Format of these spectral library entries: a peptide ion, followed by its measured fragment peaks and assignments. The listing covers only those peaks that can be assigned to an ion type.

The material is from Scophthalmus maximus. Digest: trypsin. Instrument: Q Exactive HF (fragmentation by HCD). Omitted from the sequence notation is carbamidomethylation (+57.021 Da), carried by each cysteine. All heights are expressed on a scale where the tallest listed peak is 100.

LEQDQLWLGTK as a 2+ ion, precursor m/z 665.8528
129.102	67	y1-H2O
147.113	49	y1
159.092	27	Imm-W
215.139	100	a2
243.134	52	b2
305.182	62	y3
418.270	40	y4
535.788	29	y9-H2O^2+
536.278	30	y9-NH3^2+
604.348	65	y5
657.334	36	parent-NH3^2+
717.418	40	y6
845.489	29	y7
960.523	69	y8
1071.552	37	y9-NH3
1088.583	65	y9
Confidence in the match: very strong, 99%

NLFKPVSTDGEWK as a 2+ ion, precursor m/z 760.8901
120.081	21	Imm-F
129.102	37	y1-H2O
147.113	7	y1
159.092	10	Imm-W
200.140	26	a2
228.134	33	b2
276.171	26	internal FK
333.193	14	y2
375.204	26	b3
519.255	10	y4
573.794	8	y10^2+
647.328	6	y11^2+
752.380	12	parent-NH3^2+
822.362	9	y7
1000.476	5	y9-H2O
1018.485	100	y9
1146.580	18	y10
1188.592	8	b11
1293.645	14	y11
Confidence in the match: very strong, 99%

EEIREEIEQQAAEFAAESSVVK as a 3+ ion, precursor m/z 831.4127
120.081	51	Imm-F
129.102	20	y1-H2O
147.112	28	y1
200.102	19	internal QA
246.179	17	y2
257.123	24	internal QQ
519.309	24	y5
578.778	28	b9^2+
642.807	50	b10^2+
648.355	36	y6
669.321	27	b11-H2O^2+
669.813	18	b11-NH3^2+
678.326	85	b11^2+
719.394	83	y7
768.345	20	b6-H2O
778.362	17	b13^2+
786.359	36	b6
790.432	85	y8
881.434	39	b7-H2O
899.445	70	b7
937.496	100	y9
1010.488	26	b8-H2O
1028.488	78	b8
1066.542	82	y10
1137.580	89	y11
1156.542	56	b9
1208.616	50	y12
1284.595	30	b10
1355.636	23	b11
1426.685	16	b12
1555.700	18	b13
Confidence in the match: very strong, 99%

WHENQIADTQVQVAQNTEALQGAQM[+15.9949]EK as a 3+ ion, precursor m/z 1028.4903
228.135	25	internal QV
324.146	17	b2
423.191	25	y3
548.249	13	b9^2+
551.249	25	y4
612.277	27	b10^2+
615.309	22	y6-CH4SO
622.288	18	y5
653.301	13	b11-NH3^2+
661.811	31	b11^2+
679.308	100	y6
695.286	24	b5
717.327	14	b12-NH3^2+
725.837	33	b12^2+
775.374	27	b13^2+
790.341	30	y7-NH3
807.366	53	y7
808.370	75	b6
856.448	17	y8-CH4SO
879.410	39	b7
920.452	49	y8
991.487	54	y9
994.441	38	b8
1095.485	21	b9
1120.533	37	y10
1157.576	14	y11-CH4SO
1221.583	35	y11
1223.554	50	b10
1322.617	50	b11
1335.621	43	y12
1446.665	17	y13-NH3
1450.673	30	b12
1463.683	27	y13
1470.711	15	y14-CH4SO
1517.709	13	y14-NH3
1534.713	54	y14
1549.739	33	b13
1620.788	19	b14
1633.787	14	y15
Confidence in the match: very strong, 98%